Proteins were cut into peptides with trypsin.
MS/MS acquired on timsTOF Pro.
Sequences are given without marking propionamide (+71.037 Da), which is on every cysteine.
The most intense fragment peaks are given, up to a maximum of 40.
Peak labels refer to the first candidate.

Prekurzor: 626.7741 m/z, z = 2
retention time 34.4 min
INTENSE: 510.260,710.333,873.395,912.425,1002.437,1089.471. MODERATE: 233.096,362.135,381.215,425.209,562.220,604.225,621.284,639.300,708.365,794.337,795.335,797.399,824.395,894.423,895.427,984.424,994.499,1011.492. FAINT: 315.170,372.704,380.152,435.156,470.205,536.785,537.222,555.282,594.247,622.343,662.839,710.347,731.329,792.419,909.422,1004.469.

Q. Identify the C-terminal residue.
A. Lysine, K.

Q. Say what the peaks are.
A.
381.215 → y3 +FSK
510.260 → y4 +E
639.300 → y5 +E
710.333 → y6 +A
873.395 → y7 +Y
1002.437 → y8 +E
1089.471 → y9 +S
380.152 → b3 +YSE
621.284 → y5-H2O
984.424 → y8-H2O
233.096 → b2-H2O
362.135 → b3-H2O

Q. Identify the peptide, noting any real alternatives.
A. YSEYAEEFSK [99%]

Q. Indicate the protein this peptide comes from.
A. Phosphatidylinositol-3,5-bisphosphate 3-phosphatase MTMR6 (MTMR6, Q9Y217), residues 595 to 604.

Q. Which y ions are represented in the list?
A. y3, y4, y5, y6, y7, y8 and y9.

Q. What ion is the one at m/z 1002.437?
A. It is y8 at m/z 1002.437: the last 8 residues (EYAEEFSK), charge 1+.